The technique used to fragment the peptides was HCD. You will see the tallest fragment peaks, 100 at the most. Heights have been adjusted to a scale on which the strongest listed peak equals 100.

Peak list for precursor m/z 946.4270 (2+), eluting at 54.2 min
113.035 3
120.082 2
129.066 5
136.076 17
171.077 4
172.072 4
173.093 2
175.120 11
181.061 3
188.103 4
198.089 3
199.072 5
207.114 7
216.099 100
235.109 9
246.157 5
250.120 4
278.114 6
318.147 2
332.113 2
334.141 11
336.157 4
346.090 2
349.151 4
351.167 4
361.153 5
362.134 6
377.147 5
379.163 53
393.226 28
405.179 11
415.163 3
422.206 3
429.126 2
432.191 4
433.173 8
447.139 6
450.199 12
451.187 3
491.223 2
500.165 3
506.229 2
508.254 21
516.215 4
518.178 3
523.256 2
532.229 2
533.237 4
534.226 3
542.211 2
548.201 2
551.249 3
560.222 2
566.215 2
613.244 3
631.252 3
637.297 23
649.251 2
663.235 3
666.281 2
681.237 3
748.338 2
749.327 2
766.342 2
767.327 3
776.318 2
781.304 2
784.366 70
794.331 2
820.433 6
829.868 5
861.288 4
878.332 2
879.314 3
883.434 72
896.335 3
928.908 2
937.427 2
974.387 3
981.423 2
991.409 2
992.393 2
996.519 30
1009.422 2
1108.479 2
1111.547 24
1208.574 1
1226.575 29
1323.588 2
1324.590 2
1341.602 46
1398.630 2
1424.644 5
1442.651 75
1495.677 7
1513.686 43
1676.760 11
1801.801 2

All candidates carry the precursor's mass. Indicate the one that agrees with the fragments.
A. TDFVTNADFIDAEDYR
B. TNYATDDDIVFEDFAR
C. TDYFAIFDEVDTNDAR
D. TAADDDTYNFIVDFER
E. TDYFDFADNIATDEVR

The answer is B. Totals of matched b and y ions: 1 for A, 23 for B, 2 for C, 2 for D and 1 for E.

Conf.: 99%
Assignments:
b2: 216.099
y12: 1442.651
y7: 883.434
y6: 784.366
b3: 379.163
y11: 1341.602
y13: 1513.686
y8: 996.519
y10: 1226.575
y3: 393.226
y9: 1111.547
y5: 637.297
y4: 508.254
imm(Y): 136.076
b4: 450.199
y14: 1676.760
y1: 175.120
internal DFA: 334.141
internal YA: 235.109
b4-NH3: 433.173
y13-H2O: 1495.677
internal YA-CO: 207.114
internal TDDD: 447.139
internal NY: 278.114
b3-NH3: 362.134
y14-H2O^2: 829.868
b2-NH3: 199.072
y2: 246.157
b3-H2O: 361.153
y12-H2O: 1424.644
internal NYA: 349.151
a2: 188.103
a3: 351.167
internal NY-CO: 250.120
b4-H2O: 432.191
b5-H2O: 533.237
internal YAT: 336.157
b8: 896.335
b2-H2O: 198.089
internal YATD: 451.187
a4: 422.206
b5: 551.249
b5-NH3: 534.226
b9-NH3: 992.393
b9-H2O: 991.409
internal YAT-H2O: 318.147
b9: 1009.422
internal TDD: 332.113
precursor-H2O^2: 937.427
internal AT: 173.093
b6: 666.281
y4-NH3: 491.223
b7: 781.304
y13-H2O^2: 748.338
internal DDD: 346.090
y11-H2O M+1: 1324.590
y11-H2O: 1323.588
a5: 523.256
b10: 1108.479
b6-NH3: 649.251
imm(F): 120.082
a9: 981.423
y10-H2O: 1208.574